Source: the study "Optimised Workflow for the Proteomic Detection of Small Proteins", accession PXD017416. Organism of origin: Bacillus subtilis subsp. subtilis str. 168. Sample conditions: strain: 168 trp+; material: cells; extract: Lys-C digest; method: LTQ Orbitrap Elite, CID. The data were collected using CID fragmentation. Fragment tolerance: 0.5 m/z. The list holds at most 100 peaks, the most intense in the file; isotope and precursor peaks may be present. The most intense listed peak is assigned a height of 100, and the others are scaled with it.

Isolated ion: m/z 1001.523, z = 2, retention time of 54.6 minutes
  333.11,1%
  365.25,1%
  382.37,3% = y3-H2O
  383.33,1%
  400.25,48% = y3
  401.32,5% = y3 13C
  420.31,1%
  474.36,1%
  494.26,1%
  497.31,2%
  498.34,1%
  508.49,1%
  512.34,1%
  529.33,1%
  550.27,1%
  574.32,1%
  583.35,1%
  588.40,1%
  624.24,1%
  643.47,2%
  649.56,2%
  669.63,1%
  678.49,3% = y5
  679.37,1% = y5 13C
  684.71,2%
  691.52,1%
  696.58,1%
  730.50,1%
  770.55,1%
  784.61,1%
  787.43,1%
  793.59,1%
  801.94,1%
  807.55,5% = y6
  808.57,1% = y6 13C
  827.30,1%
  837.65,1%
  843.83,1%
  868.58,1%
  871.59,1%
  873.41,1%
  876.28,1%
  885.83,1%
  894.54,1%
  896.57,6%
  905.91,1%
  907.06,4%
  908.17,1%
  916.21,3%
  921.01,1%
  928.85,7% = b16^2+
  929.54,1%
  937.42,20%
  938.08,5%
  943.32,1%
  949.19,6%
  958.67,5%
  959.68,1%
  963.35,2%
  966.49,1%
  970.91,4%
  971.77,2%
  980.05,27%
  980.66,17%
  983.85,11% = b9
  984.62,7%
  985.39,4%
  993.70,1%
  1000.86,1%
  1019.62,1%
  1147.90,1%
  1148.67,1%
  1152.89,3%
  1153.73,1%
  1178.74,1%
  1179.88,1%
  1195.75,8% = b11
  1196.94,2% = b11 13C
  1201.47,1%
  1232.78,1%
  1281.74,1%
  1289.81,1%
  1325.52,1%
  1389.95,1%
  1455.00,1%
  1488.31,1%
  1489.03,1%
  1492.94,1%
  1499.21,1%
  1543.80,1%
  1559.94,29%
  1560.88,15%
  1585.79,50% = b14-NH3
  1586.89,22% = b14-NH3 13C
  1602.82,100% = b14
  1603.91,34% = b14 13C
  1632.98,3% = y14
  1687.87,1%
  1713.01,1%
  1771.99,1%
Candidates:
- [Carbamyl]-AVRETLAAKPDEYDPRK (confidence 0.35)
- anything else (confidence 0.65)